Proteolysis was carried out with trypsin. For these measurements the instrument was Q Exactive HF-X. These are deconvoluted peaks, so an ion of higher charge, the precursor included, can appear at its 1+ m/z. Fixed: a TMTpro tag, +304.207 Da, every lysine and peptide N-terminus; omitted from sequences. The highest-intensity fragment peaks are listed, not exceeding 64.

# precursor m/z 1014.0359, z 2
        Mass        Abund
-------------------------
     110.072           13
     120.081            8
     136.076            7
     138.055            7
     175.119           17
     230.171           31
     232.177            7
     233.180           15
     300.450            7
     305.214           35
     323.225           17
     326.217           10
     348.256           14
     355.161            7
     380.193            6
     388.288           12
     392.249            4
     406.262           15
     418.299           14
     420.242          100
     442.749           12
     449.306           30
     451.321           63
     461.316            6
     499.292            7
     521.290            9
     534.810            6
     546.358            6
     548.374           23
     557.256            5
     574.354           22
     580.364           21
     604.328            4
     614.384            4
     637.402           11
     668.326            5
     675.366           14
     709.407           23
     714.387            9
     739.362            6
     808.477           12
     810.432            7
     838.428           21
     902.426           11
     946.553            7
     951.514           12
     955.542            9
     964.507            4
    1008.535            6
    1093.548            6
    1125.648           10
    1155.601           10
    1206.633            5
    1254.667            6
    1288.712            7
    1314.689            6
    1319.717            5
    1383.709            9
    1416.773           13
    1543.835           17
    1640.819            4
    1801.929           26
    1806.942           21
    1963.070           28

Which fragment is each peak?
- y1, 451.321
- y2, 580.364
- y3, 709.407
- y4, 808.477
- y5, 955.542
- y7, 1125.648
- y8, 1288.712
- b1, 420.242
- b2, 521.290
- b3, 668.326
- b4, 739.362
- b5, 902.426
- y11-CH4SO, 1543.835
- b3-CH4SO, 604.328
- b4-CH4SO, 675.366
- b5-CH4SO, 838.428
- b6-CH4SO, 951.514
- b7-CH4SO, 1008.535
- b8-CH4SO, 1155.601
- b9-CH4SO, 1254.667
- b10-CH4SO, 1383.709
- a1, 392.249
- immonium F, 120.081
- immonium Y, 136.076
- intact tag, 305.214

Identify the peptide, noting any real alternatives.
N[Deamidated]TM[Oxidation]AYIGFVEEK - 99%

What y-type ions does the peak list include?
y1, y2, y3, y4, y5, y7 and y8.

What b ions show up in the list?
b1, b2, b3, b4 and b5.